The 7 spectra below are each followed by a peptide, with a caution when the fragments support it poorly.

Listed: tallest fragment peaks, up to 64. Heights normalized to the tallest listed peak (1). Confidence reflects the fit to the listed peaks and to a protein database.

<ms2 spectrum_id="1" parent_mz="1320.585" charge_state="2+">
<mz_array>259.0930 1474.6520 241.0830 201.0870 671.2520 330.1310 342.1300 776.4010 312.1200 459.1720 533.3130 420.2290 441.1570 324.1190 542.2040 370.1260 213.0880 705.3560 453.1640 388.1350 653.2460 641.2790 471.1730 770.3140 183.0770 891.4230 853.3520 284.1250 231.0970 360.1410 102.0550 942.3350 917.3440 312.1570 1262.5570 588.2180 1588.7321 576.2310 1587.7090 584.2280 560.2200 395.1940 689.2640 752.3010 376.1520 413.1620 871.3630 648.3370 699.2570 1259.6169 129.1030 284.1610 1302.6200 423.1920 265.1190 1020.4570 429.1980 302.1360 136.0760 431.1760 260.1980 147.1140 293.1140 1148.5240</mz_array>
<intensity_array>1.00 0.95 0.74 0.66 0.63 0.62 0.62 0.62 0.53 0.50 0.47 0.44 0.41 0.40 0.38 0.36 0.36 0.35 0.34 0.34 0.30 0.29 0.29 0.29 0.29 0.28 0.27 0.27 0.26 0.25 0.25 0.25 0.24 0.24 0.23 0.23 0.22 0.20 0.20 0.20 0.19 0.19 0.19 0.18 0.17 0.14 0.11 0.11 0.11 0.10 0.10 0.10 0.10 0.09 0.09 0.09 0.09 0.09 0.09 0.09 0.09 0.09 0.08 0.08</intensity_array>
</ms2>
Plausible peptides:
1. EAEEETVTYLPDNQEDAGDLC(+57.02)LK at M+1 - 0.99
Formula: C110H171N27O46S
Calculated monoisotopic mass: 2638.1592 Da
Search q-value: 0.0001
Source protein: Branched-chain-amino-acid aminotransferase (NCU00792, Q7SFT9)
Position in protein: 337-359
What each peak is: 259.0930: int(EE); 1474.6520: y13; 241.0830: int(EE-18); 201.0870: b2; 671.2520: b6-18; 330.1310: b3; 342.1300: int(EET-18); 776.4010: y7; 312.1200: b3-18; 459.1720: b4; 533.3130: y4; 420.2290: y3; 441.1570: b4-18; 370.1260: int(EEE-18); 213.0880: int(PD); 705.3560: y6; 388.1350: int(EEE); 770.3140: b7-18; 183.0770: b2-18; 891.4230: y8; 231.0970: int(ET); 360.1410: int(EET); 102.0550: a1; 1262.5570: b11; 588.2180: b5; 1587.7090: y14; 584.2280: int(PDNQE); 560.2200: a5; 689.2640: b6; 871.3630: b8-18; 648.3370: y5; 699.2570: int(PDNQED); 129.1030: y1-18; 265.1190: int(TY); 1020.4570: y9; 302.1360: a3; 136.0760: Y immonium; 431.1760: a4; 260.1980: y2; 147.1140: y1; 1148.5240: y10

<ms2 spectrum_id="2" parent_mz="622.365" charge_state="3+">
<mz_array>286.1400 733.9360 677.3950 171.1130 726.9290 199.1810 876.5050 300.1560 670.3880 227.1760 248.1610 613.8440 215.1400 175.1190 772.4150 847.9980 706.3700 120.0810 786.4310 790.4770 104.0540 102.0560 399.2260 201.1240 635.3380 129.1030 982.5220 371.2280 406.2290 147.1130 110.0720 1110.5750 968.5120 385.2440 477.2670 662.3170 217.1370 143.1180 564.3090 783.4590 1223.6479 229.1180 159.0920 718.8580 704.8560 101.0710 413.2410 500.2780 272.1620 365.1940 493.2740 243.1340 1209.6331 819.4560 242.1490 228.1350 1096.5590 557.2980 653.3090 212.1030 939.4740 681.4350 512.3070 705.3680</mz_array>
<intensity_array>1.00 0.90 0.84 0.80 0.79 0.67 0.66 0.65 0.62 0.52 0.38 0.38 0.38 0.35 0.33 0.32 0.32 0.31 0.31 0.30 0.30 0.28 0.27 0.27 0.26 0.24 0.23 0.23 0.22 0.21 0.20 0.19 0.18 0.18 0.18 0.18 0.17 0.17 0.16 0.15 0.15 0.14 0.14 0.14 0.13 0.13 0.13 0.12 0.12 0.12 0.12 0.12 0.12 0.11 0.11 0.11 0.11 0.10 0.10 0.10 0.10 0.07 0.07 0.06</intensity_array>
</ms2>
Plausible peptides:
1. LGD(+14.02)ILILQGRPC(+57.02)QVIR - 0.25
2. LGDILILQGR(+14.02)PC(+57.02)QVIR - 0.15
What each peak is (top candidate): 171.1130: b2; 726.9290: y12^2; 876.5050: y15^2; 300.1560: b3; 670.3880: y11^2; 613.8440: y10^2; 175.1190: y1; 772.4150: y6; 847.9980: y14^2; 968.5120: y8-17; 385.2440: a4; 143.1180: a2; 101.0710: Q immonium; 413.2410: b4; 272.1620: a3; 493.2740: y8^2; 1096.5590: y9-17; 557.2980: y9^2

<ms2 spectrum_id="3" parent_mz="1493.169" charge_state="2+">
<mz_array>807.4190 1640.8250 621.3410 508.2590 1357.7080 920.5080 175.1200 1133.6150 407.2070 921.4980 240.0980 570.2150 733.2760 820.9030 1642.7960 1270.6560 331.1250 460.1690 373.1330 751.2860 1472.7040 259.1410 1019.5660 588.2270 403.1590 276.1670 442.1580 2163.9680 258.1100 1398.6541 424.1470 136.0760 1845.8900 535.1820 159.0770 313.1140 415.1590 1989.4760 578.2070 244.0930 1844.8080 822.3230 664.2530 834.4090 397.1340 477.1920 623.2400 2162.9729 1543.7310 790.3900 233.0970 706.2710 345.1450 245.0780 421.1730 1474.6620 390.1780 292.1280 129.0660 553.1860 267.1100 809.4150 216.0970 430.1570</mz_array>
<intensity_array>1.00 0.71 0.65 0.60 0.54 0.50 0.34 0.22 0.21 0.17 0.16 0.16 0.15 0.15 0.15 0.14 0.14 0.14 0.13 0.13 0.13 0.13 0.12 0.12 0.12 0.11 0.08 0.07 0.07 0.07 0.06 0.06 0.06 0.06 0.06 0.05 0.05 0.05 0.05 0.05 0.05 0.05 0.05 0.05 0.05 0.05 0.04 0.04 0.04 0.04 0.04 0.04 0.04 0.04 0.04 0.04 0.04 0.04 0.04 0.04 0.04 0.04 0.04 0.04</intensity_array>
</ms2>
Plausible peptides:
1. SAGDEQYAGC(+57.02)TGFPADSHNVIWLTMTR at M+1 - 0.99
Formula: C128H190N36O43S2
Calculated monoisotopic mass: 2983.3229 Da
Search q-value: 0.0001
Source protein: Cytochrome c oxidase subunit 4, mitochondrial (cox-4, P06809)
Position in protein: 109-135
What each peak is: 807.4190: y6; 1640.8250: y14; 621.3410: y5; 508.2590: y4; 1357.7080: y11; 920.5080: y7; 175.1200: y1; 1133.6150: y9; 407.2070: y3; 240.0980: int(EQ-18); 570.2150: b6-18; 733.2760: b7-18; 820.9030: y14^2; 1270.6560: y10; 331.1250: b4; 460.1690: b5; 373.1330: int(DEQ); 751.2860: b7; 1472.7040: y12; 259.1410: y2-17; 1019.5660: y8; 588.2270: b6; 403.1590: int(EQY-18); 276.1670: y2; 442.1580: b5-18; 2163.9680: y19 iso1; 258.1100: int(EQ); 136.0760: Y immonium; 159.0770: b2; 313.1140: b4-18; 244.0930: int(AGD); 822.3230: b8; 2162.9729: y19; 790.3900: y6-17; 233.0970: int(TM); 245.0780: int(DE); 421.1730: int(EQY); 390.1780: y3-17; 292.1280: int(QY); 129.0660: int(AG); 216.0970: b3; 430.1570: int(GDEQ)

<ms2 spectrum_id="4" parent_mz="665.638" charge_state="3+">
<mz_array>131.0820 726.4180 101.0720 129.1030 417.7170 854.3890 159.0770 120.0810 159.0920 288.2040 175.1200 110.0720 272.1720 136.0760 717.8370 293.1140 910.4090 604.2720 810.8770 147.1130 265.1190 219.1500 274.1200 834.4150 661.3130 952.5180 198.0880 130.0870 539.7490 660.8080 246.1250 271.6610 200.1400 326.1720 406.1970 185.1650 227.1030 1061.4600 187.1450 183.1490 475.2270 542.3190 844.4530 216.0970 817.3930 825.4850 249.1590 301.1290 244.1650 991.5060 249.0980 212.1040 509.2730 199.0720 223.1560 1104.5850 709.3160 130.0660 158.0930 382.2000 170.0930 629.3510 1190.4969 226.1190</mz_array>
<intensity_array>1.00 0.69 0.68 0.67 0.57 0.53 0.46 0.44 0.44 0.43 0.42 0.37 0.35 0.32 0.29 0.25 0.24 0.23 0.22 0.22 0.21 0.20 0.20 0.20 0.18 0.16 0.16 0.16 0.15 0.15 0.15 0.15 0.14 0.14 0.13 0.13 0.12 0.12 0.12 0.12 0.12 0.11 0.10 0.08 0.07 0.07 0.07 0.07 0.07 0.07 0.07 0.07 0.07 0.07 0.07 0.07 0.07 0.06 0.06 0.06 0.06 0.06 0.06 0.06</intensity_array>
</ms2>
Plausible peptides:
1. SAQSWNLEEDYENRPR at M+1 - 0.98
Formula: C84H124N26O31
Calculated monoisotopic mass: 1992.8926 Da
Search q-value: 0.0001
Source protein: Nucleolar complex-associated protein 3 (NCU00337, Q7RZM7)
Position in protein: 35-50
What each peak is: 131.0820: a2; 101.0720: Q immonium; 417.7170: y6^2; 854.3890: y13^2; 159.0770: b2; 159.0920: W immonium; 175.1200: y1; 272.1720: y2; 136.0760: Y immonium; 717.8370: y11^2; 293.1140: int(YE); 910.4090: b15^2; 604.2720: y9^2; 810.8770: y12^2; 265.1190: int(YE-28); 274.1200: int(SW); 834.4150: y6; 661.3130: y10^2 iso1; 198.0880: int(QS-18); 539.7490: y8^2; 660.8080: y10^2; 246.1250: int(SW-28); 271.6610: y4^2; 1061.4600: y8-17; 475.2270: y7^2; 542.3190: y4; 216.0970: int(QS); 817.3930: y6-17; 301.1290: int(WN); 709.3160: y11-17^2; 158.0930: y1-17; 1190.4969: y9-17

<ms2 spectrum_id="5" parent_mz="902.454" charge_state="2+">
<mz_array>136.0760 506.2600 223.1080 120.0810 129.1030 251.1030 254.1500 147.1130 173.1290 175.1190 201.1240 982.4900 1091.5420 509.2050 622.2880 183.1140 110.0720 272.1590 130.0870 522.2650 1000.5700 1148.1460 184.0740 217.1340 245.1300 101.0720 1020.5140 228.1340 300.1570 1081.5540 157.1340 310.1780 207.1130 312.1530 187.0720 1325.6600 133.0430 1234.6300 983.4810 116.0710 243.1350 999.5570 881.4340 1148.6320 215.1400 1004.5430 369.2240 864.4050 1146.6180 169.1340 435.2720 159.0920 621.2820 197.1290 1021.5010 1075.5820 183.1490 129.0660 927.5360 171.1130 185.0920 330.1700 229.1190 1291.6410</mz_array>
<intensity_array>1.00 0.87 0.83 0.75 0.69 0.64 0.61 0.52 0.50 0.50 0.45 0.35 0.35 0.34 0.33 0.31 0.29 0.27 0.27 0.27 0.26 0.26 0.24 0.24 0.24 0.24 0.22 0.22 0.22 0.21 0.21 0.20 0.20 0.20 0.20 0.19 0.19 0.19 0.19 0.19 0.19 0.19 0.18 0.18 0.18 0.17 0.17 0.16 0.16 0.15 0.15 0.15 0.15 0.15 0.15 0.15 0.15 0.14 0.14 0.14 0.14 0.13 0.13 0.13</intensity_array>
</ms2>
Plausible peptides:
1. SYINPFVTFLDHGHR at M+1 - 0.98
Formula: C84H119N23O22
Calculated monoisotopic mass: 1801.8900 Da
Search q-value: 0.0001
Source protein: Protein transport protein sec24 (sec24, Q7S4P3)
Position in protein: 279-293
What each peak is: 136.0760: Y immonium; 506.2600: y4; 223.1080: a2; 120.0810: F immonium; 251.1030: b2; 175.1190: y1; 982.4900: y8; 622.2880: y5 iso1; 110.0720: H immonium; 1081.5540: y9; 1325.6600: y11; 881.4340: y7; 864.4050: y7-17; 621.2820: y5

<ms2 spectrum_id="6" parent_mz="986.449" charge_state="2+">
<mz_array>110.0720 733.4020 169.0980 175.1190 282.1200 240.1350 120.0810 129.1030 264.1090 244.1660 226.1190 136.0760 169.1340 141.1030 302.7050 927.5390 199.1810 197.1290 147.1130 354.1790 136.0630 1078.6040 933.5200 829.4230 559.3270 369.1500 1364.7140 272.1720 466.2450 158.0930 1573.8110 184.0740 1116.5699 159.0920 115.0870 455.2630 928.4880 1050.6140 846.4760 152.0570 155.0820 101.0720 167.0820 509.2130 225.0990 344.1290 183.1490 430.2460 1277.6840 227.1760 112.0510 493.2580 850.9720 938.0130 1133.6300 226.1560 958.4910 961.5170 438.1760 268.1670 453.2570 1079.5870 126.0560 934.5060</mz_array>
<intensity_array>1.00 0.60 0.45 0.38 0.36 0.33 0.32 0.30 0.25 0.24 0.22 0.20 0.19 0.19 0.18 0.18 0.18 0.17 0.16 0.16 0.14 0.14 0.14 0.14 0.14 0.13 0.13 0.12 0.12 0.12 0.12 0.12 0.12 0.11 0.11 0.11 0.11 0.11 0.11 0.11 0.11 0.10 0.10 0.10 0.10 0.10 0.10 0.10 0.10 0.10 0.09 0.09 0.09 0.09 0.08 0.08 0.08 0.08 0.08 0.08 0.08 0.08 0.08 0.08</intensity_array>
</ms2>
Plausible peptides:
1. SGHSS(+79.97)ASGSSLSLPGLSFGR at M+1 - 0.95
Formula: C79H128N25O32P
Calculated monoisotopic mass: 1969.8895 Da
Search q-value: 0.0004
Source protein: Protein sip-5 (sip-5, Q7S6X4)
Position in protein: 588-607
What each peak is: 110.0720: H immonium; 733.4020: y7; 175.1190: y1; 282.1200: b3; 120.0810: F immonium; 264.1090: b3-18; 933.5200: y9; 369.1500: b4; 1364.7140: y14; 466.2450: y4; 158.0930: y1-17; 846.4760: y8; 509.2130: b6-98; 1277.6840: y13; 1133.6300: y11; 438.1760: b5-98; 268.1670: int(LPG)

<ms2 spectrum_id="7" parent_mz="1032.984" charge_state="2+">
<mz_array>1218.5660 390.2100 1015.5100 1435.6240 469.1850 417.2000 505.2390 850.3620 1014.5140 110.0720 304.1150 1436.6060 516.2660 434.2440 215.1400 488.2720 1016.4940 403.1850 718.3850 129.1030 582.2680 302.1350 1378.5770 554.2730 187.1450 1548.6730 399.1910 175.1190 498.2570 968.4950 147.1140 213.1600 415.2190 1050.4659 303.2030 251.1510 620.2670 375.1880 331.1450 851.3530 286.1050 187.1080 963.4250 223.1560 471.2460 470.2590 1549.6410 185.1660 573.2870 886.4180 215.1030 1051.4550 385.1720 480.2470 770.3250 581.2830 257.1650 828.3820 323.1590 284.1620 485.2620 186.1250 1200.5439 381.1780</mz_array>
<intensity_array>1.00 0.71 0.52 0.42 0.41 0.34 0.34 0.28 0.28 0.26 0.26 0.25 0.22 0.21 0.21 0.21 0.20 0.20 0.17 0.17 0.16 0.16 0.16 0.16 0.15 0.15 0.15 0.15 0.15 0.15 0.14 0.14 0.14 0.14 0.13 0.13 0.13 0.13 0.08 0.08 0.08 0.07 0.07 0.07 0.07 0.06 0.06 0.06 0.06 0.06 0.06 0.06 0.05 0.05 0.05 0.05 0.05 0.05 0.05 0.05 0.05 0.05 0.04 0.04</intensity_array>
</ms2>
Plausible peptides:
1. LTSDVLGC(+57.02)PASITEDDGSAR at M+1 - 0.99
Formula: C83H138N24O35S
Calculated monoisotopic mass: 2062.9477 Da
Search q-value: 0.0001
Source protein: Uncharacterized protein (NCU09505, U9W2L5)
Position in protein: 285-304
What each peak is: 1218.5660: y12; 390.2100: y4; 1435.6240: y14; 417.2000: b4; 505.2390: y5; 850.3620: y8; 304.1150: int(TSD); 516.2660: b5; 215.1400: b2; 488.2720: a5; 403.1850: int(TSDV); 302.1350: int(SDV); 1378.5770: y13; 187.1450: a2; 1548.6730: y15; 399.1910: b4-18; 175.1190: y1; 498.2570: b5-18; 213.1600: int(VL); 415.2190: int(SDVL); 1050.4659: y10; 620.2670: y6; 331.1450: int(LGC(+57.02)); 286.1050: int(TSD-18); 187.1080: int(DV-28); 963.4250: y9; 470.2590: int(PASIT); 185.1660: int(VL-28); 215.1030: int(DV); 828.3820: b8-18; 284.1620: b3-18; 1200.5439: y12-18

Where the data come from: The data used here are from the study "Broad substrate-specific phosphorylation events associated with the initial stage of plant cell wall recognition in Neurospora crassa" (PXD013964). Material from Neurospora crassa was analysed. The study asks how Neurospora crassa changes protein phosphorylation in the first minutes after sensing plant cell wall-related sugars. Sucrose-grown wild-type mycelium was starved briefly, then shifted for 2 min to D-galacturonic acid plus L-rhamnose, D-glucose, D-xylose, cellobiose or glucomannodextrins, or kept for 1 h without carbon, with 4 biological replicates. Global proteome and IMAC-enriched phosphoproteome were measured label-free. Digestion: trypsin. Recorded on Q Exactive.